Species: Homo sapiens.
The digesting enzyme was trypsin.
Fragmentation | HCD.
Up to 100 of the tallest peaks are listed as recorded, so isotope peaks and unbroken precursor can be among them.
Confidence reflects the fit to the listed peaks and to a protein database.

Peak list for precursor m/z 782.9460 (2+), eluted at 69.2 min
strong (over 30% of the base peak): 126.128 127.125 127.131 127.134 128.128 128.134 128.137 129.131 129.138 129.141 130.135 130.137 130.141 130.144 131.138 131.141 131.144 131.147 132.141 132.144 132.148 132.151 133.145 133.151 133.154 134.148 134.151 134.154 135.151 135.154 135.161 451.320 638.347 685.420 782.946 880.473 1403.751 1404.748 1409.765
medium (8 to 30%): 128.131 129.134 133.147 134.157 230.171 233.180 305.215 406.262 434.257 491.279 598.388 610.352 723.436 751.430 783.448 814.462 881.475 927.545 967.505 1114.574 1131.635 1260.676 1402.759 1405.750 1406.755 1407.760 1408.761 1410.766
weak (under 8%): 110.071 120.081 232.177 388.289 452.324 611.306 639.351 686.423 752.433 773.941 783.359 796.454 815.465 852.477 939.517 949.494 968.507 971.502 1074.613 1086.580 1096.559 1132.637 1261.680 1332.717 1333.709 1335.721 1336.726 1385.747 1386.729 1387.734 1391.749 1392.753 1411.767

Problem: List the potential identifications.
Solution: [TMTpro]-EGFLESFK[TMTpro] 99%

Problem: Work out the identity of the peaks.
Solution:
| m/z | ion |
|---|---|
| 451.32 | y1 |
| 598.39 | y2 |
| 685.42 | y3 |
| 814.46 | y4 |
| 927.55 | y5 |
| 1074.61 | y6 |
| 1131.64 | y7 |
| 434.26 | b1 |
| 491.28 | b2 |
| 638.35 | b3 |
| 751.43 | b4 |
| 880.47 | b5 |
| 967.51 | b6 |
| 1114.57 | b7 |
| 796.45 | y4-H2O |
| 949.49 | b6-H2O |
| 1096.56 | b7-H2O |
| 406.26 | a1 |
| 610.35 | a3 |
| 723.44 | a4 |
| 852.48 | a5 |
| 1086.58 | a7 |
| 773.94 | p-H2O++ |
| 782.95 | p++ |
| 120.08 | F immonium |
| 305.22 | whole tag |
| 126.13 | reporter ion |
| 127.13 | reporter ion |
| 127.13 | reporter ion |
| 127.13 | reporter ion |
| 128.13 | reporter ion |
| 128.13 | reporter ion |
| 128.13 | reporter ion |
| 128.14 | reporter ion |
| 129.13 | reporter ion |
| 129.13 | reporter ion |
| 129.14 | reporter ion |
| 129.14 | reporter ion |
| 130.14 | reporter ion |
| 130.14 | reporter ion |
| 130.14 | reporter ion |
| 130.14 | reporter ion |
| 131.14 | reporter ion |
| 131.14 | reporter ion |
| 131.14 | reporter ion |
| 131.15 | reporter ion |
| 132.14 | reporter ion |
| 132.14 | reporter ion |
| 132.15 | reporter ion |
| 132.15 | reporter ion |
| 133.15 | reporter ion |
| 133.15 | reporter ion |
| 133.15 | reporter ion |
| 133.15 | reporter ion |
| 134.15 | reporter ion |
| 134.15 | reporter ion |
| 134.15 | reporter ion |
| 134.16 | reporter ion |
| 135.15 | reporter ion |
| 135.15 | reporter ion |
| 135.16 | reporter ion |
| 452.32 | y1 iso1 |
| 639.35 | b3 iso1 |
| 686.42 | y3 iso1 |
| 752.43 | b4 iso1 |
| 783.45 | p++ iso1 |
| 815.47 | y4 iso1 |
| 881.48 | b5 iso1 |
| 968.51 | b6 iso1 |
| 1132.64 | y7 iso1 |

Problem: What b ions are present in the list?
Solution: b1, b2, b3, b4, b5, b6 and b7.

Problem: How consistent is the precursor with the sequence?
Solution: Against the calculated m/z of 782.9470, the error is -1.2 ppm.

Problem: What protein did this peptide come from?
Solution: Mitochondrial inner membrane protein OXA1L (OXA1L, Q15070), residues 359 to 366.